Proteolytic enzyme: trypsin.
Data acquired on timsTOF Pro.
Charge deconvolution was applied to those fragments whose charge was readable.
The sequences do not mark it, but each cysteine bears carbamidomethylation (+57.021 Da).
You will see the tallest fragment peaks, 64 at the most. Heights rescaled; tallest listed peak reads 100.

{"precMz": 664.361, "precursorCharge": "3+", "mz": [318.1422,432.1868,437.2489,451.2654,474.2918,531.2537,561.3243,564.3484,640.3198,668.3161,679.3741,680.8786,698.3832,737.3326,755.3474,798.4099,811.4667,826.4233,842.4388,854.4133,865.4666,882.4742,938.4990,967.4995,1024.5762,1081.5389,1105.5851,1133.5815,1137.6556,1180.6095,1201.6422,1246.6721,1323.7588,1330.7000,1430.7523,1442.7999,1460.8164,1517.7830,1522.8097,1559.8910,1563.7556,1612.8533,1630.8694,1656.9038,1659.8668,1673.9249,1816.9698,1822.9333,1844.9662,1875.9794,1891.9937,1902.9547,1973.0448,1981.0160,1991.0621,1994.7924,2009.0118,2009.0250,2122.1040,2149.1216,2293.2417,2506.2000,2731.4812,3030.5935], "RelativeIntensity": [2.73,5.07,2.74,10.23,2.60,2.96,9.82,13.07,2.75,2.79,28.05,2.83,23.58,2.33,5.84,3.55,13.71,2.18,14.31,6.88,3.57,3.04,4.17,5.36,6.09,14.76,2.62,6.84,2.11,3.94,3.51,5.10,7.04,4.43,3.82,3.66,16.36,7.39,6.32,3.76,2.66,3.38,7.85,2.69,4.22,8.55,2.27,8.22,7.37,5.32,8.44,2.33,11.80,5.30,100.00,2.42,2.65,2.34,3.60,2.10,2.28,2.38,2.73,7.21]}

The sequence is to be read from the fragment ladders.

Since the precursor at m/z 664.361 has charge 3+, its neutral mass is 1990.061 Da.

y series, reading in from the C-terminus, initial value water plus a proton (19.018):
y 474.2918: +455.2740 = a gap of unknown composition
y 561.3243: +87.0325 = S
y 698.3832: +137.0589 = H
y 811.4667: +113.0835 = L/I
y 1024.5762: +213.1095 = tentatively G + R, or N + V, order unknown
y 1137.6556: +113.0794 = L/I
y 1323.7588: +186.1032 = tentatively S + V, order unknown
y 1460.8164: +137.0576 = H
y 1559.8910: +99.0746 = V
y 1673.9249: +114.0339 = N
y 1891.9937: +218.0688 = tentatively A + M(+15.99), or M + S, order unknown
MH+ minus the last y ion: 99.07 = V

b ladder, read from the N-terminal end, beginning with a proton (1.007):
b2 318.1422: +317.1349 = tentatively M + W, order unknown
b3 432.1868: +114.0446 = N
b4 531.2537: +99.0669 = V
b5 668.3161: +137.0624 = H
b6 755.3474: +87.0313 = S
b7 854.4133: +99.0659 = V
b8 967.4995: +113.0862 = L/I
b9 1081.5389: +114.0394 = N
b10 1180.6095: +99.0706 = V
b12 1430.7523: +250.1428 = tentatively H + L/I, order unknown
b13 1517.7830: +87.0307 = S
b14 1630.8694: +113.0864 = L/I
b16 1844.9662: +214.0968 = tentatively D + V, order unknown
Subtract the last b ion from the whole peptide (MH+, less water): 128.09 = K

Reading, N- to C-terminus: V(218.0688 Da)NVHSVLNVLHSL(214.0968 Da)K (unresolved stretches are given as masses). L is written for L/I.

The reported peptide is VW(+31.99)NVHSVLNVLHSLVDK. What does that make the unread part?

W(+31.99) weighs 218.069, for the gap of 218.0688.
VD weighs 214.095, for the gap of 214.0968.
The peptide's calculated mass is 1990.064 Da.

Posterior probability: 0.90
Fragment annotation:
ion	m/z
y4	474.29
y5	561.32
y6	698.38
y7	811.47
y9	1024.58
y10	1137.66
y12	1323.76
y13	1460.82
y14	1559.89
y15	1673.92
y16	1891.99
b2	318.14
b3	432.19
b4	531.25
b5	668.32
b6	755.35
b7	854.41
b8	967.50
b9	1081.54
b10	1180.61
b12	1430.75
b13	1517.78
b14	1630.87
b15(2+)	865.47
b16	1844.97
y13-H2O	1442.80
y15-NH3	1656.90
b6-H2O	737.33
b14-H2O	1612.85
a5	640.32
a7	826.42
a16	1816.97
prec	1991.06
internal-HSVL	437.25
internal-LHSL	451.27